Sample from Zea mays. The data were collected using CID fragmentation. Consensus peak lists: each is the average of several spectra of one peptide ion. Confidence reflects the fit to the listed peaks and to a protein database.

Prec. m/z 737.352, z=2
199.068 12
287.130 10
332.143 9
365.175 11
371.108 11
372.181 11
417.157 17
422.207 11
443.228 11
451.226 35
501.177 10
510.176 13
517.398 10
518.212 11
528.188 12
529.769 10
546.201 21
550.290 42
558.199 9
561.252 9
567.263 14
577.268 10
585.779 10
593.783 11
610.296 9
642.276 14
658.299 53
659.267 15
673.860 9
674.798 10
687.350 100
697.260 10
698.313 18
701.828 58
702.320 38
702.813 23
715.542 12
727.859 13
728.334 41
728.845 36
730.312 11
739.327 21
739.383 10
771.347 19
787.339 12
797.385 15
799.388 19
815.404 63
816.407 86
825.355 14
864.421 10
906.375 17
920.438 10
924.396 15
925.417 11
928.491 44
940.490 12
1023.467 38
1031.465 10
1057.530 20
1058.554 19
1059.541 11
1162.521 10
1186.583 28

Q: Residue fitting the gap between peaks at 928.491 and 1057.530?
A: The residue matching the gap of 129.039 is glutamate (E), residue mass 129.043.

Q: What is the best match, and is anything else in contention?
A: ASEEELQHVFER, 99%

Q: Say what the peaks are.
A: 287.130 is y2-NH3, 417.157 is b4, 451.226 is y3, 518.212 is a5, 528.188 is b5-H2O, 546.201 is b5, 550.290 is y4, 585.779 is b10++, 593.783 is y9++, 658.299 is y10++, 687.350 is y5, 701.828 is y11++, 702.320 is y11++ M+1, 702.813 is y11++ M+2, 728.334 is parent-H2O++, 728.845 is parent-NH3++, 787.339 is b7, 797.385 is y6-H2O, 815.404 is y6, 906.375 is b8-H2O, 924.396 is b8, 928.491 is y7, 1023.467 is b9, 1057.530 is y8, 1186.583 is y9

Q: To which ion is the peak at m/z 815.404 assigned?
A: m/z 815.404 is assigned as y6, that is, the last 6 residues (QHVFER), charge 1+.

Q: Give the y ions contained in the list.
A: y3, y4, y5, y6, y7, y8, y9, y10 and y11.

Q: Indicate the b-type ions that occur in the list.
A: b4, b5, b7, b8, b9 and b10.